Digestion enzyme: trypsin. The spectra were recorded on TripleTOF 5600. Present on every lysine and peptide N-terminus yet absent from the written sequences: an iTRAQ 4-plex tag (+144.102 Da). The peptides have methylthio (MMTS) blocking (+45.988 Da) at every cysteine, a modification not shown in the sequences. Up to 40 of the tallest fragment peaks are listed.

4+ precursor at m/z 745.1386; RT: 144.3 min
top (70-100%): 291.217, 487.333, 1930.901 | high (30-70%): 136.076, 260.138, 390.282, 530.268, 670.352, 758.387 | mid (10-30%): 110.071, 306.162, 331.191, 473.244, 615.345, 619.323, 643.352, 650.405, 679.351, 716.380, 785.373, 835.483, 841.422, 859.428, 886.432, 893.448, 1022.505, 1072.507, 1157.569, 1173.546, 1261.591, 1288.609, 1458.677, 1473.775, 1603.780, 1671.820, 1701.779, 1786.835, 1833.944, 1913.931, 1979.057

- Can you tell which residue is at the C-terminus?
  K, that is, lysine.

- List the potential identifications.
  DVNGLDTWTDGREVIDIVGQYPVK 99%

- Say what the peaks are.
  487.333 y3; 1930.901 b16; 291.217 y1; 136.076 immonium Y; 758.387 b6; 530.268 b4; 260.138 b1; 390.282 y2; 650.405 y4; 473.244 b3; 835.483 y6; 859.428 b7; 643.352 b5; 1913.931 b16-NH3; 1261.591 b10; 1022.505 b17^2; 841.422 b7-H2O

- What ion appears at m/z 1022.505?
  m/z 1022.505: b17^2, the first 17 residues (DVNGLDTWTDGREVIDI), charge 2+.

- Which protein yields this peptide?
  Sulfite reductase [NADPH] flavoprotein alpha-component (DN052_11835, A0A2W1K3P6), residues 337 to 360.

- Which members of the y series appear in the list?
  y1, y2, y3, y4 and y6.